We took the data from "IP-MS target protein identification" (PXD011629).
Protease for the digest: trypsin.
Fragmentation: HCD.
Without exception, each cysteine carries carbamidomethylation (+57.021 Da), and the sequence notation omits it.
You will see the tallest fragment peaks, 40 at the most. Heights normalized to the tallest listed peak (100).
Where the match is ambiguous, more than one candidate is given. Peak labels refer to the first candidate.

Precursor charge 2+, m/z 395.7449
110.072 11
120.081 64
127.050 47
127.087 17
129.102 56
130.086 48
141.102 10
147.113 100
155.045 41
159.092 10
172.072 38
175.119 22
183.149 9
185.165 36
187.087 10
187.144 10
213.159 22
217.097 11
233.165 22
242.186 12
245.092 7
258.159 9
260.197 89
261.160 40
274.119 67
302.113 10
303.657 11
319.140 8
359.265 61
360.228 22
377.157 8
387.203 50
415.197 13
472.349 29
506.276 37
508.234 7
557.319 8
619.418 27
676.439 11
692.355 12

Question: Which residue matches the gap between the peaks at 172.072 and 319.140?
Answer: The residue mass of phenylalanine (F) is 147.068, which matches the gap of 147.068.

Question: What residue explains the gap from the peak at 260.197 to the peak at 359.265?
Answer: The spacing comes out at 99.068. That corresponds to valine (V), residue mass 99.068.

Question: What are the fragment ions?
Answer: 120.08: imm. F, 129.10: y1-H2O, 130.09: y1-NH3, 147.11: y1, 155.05: b2-NH3, 172.07: b2, 185.17: internal LV-CO, 213.16: internal LV, 233.17: internal FL-CO, 242.19: y2-H2O, 260.20: y2, 261.16: internal FL, 302.11: b3-NH3, 319.14: b3, 359.27: y3, 360.23: internal FLV, 415.20: b4-NH3, 472.35: y4, 619.42: y5

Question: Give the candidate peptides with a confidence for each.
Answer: {"GNFLVLK": 0.85}

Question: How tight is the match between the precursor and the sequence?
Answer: The error is +0.5 ppm relative to the theoretical m/z of 395.7447.

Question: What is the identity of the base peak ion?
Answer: The signal at m/z 147.113 corresponds to y1, namely the last residue (K), charge 1+.

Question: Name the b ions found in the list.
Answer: b2 and b3.

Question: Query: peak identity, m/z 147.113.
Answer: The ion observed at m/z 147.113 is y1. It represents the last residue (K), charge 1+.